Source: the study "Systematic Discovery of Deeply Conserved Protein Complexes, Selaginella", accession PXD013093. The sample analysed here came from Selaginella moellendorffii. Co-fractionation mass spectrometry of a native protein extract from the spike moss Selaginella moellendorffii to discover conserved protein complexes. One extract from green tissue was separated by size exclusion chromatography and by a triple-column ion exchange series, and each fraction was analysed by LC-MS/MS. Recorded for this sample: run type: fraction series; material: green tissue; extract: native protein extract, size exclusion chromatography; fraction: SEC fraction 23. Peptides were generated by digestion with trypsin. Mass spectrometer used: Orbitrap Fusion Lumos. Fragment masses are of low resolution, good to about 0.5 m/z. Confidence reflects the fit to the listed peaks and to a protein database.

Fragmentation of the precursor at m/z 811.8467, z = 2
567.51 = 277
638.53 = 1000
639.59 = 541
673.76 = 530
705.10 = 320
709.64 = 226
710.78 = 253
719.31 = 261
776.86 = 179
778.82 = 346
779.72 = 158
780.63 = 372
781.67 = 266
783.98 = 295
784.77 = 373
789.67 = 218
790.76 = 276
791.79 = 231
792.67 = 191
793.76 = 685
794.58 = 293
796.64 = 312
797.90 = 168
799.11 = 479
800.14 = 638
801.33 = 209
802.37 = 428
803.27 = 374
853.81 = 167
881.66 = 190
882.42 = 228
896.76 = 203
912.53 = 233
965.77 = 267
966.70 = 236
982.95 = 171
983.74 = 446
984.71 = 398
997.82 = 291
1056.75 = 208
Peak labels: y(5) = 567.51
Match: AM(+15.99)DEYTSEIFMGGR, about even
Measured neutral mass: 1621.679 Da